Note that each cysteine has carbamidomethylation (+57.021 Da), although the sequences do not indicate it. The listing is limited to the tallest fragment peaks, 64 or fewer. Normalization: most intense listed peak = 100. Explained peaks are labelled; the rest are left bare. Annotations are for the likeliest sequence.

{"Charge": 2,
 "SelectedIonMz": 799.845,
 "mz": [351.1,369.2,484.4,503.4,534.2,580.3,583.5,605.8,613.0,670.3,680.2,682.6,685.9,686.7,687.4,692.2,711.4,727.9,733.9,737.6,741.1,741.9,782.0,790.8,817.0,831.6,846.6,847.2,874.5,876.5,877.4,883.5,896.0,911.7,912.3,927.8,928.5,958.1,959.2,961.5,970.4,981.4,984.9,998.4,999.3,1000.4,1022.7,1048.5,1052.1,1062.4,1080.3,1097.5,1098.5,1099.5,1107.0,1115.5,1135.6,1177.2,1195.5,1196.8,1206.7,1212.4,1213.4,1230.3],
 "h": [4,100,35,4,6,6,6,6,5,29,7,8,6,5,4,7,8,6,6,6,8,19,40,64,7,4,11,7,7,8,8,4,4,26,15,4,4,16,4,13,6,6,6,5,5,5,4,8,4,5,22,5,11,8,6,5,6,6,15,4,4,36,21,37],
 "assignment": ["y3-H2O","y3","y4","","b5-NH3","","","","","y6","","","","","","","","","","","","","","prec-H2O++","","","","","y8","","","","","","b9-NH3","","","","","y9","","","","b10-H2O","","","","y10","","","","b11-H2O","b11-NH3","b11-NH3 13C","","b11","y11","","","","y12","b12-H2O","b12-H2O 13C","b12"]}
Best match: QPS[Phospho]ASSSGFSVDPPR - 90% / QPSAS[Phospho]SSGFSVDPPR - 5%
Modifications: phosphorylation on S3; Calculated mass: 1597.6774 Da; Backbone bonds with an ion: 8 of 14

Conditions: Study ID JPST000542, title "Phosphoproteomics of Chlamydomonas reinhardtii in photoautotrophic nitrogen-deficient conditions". Phosphopeptide-enriched digests of Chlamydomonas cells analysed by LC-MS/MS on an LTQ Orbitrap. The sample: organism: Chlamydomonas reinhardtii; material: cells; genotype: wild type; medium: photoautotrophic, nitrogen-deficient, air with 5% CO2. Peptides were generated by digestion with trypsin. Spectrometer: LTQ Orbitrap. Expect fragment mass errors of up to 0.5 m/z.